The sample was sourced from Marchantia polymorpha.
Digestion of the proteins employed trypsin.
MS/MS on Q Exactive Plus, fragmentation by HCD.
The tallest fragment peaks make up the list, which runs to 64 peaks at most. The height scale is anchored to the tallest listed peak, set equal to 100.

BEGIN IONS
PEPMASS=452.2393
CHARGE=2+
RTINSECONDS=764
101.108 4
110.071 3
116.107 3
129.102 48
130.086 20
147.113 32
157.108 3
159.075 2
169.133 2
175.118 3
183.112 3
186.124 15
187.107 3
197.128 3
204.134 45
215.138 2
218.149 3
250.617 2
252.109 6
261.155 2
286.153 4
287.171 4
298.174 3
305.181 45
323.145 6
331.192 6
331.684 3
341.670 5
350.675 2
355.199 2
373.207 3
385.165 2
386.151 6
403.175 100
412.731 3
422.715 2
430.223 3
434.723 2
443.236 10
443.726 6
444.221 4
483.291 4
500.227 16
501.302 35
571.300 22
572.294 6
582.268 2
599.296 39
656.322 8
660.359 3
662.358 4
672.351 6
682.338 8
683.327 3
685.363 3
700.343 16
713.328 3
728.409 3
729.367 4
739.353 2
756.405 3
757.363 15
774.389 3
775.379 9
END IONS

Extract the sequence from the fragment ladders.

Precursor record: m/z 452.2393 | charge 2+ | neutral mass 902.464 Da.

y fragments, read from the C-terminus, starting with one water and one proton (19.018):
y1 147.113: +128.095 = K
y2 204.134: +57.021 = G
y3 305.181: +101.047 = T
y5 501.302: +196.121 = possibly P + V (order not shown)
Step from the last y ion to MH+: 402.17 = an unassigned stretch

b ions, from the N-terminus, starting at a proton (1.007):
b 403.175: +402.168 = an unassigned stretch
b 500.227: +97.052 = P
b 599.296: +99.069 = V
b 700.343: +101.047 = T
b 757.363: +57.020 = G
Difference between MH+ less water and the last b ion: 128.10 = K

Putting the steps together: [402.168 Da]PVTGK. This is not a full sequence.

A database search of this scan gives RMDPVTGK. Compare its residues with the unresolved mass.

Gap 402.168 -> RMD (402.169)
Peptide mass: 902.464 Da (calculated).

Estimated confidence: 99%
Annotated peaks: 403.175 is b3 | 129.102 is y1-H2O | 305.181 is y3 | 204.134 is y2 | 599.296 is b5 | 501.302 is y5 | 147.113 is y1 | 571.300 is a5 | 130.086 is y1-NH3 | 500.227 is b4 | 700.343 is b6 | 186.124 is y2-H2O | 757.363 is b7 | 443.236 is prec-H2O(2+) | 682.338 is b6-H2O | 443.726 is prec-NH3(2+) | 386.151 is b3-NH3 | 672.351 is a6 | 341.670 is b6-H2O(2+) | 287.171 is y3-H2O | 101.108 is imm. K | 729.367 is a7 | 483.291 is y5-H2O | 187.107 is y2-NH3 | 197.128 is internal PV | 298.174 is internal PVT | 739.353 is b7-H2O | 582.268 is b5-NH3 | 169.133 is internal PV-CO | 350.675 is b6(2+) | 385.165 is b3-H2O | 250.617 is b4(2+) | 355.199 is internal PVTG | 159.075 is internal TG